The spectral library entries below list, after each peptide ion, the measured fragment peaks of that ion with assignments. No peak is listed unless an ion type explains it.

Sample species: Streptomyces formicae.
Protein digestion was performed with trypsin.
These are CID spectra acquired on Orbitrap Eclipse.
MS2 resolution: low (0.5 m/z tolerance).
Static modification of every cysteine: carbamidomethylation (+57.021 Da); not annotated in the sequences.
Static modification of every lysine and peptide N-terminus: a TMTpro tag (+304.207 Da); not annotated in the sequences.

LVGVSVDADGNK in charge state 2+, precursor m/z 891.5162
390.29 : 9 "a1"
418.28 : 46 "b1"
451.24 : 11 "y1"
517.37 : 36 "b2"
574.35 : 14 "b3"
622.36 : 100 "y3"
673.43 : 39 "b4"
737.39 : 14 "y4"
760.57 : 17 "b5"
808.46 : 69 "y5"
809.31 : 5 "y5 isotope"
831.49 : 9 "a6"
841.60 : 18 "b6-H2O"
882.52 : 17 "prec-H2O++"
923.39 : 30 "y6"
924.33 : 6 "y6 isotope"
974.61 : 80 "b7"
975.54 : 7 "b7 isotope"
1022.51 : 12 "y7"
1045.57 : 9 "b8"
1109.51 : 59 "y8"
1160.60 : 95 "b9"
1208.63 : 15 "y9"
1217.55 : 6 "b10"
1265.64 : 76 "y10"
1266.64 : 8 "y10 isotope"
1331.67 : 16 "b11"
1332.61 : 6 "b11 isotope"
1364.69 : 54 "y11"
1365.79 : 9 "y11 isotope"
Confidence: high, 99%

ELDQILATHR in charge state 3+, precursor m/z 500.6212
175.08 : 3 "y1"
299.14 : 20 "y5++"
312.14 : 8 "y2"
331.64 : 15 "b3++"
355.68 : 8 "y6++"
411.23 : 17 "y7-NH3++ or y7-H2O++"
413.21 : 33 "y3"
414.21 : 3 "y3 isotope"
419.88 : 14 "y7++"
434.23 : 14 "b1"
452.30 : 45 "b5++"
466.26 : 6 "y4-H2O"
484.24 : 77 "y4"
485.18 : 15 "y4 isotope"
494.60 : 12 "prec-H2O+++"
508.78 : 8 "b6++"
544.38 : 3 "b7++"
547.35 : 14 "b2"
548.33 : 3 "b2 isotope"
579.29 : 5 "y5-H2O"
594.88 : 2 "b8++"
597.35 : 100 "y5"
598.31 : 21 "y5 isotope"
662.39 : 31 "b3"
710.41 : 18 "y6"
711.39 : 4 "y6 isotope"
790.44 : 88 "b4"
791.41 : 25 "b4 isotope"
903.51 : 28 "b5"
904.46 : 8 "b5 isotope"
Confidence: high, 99%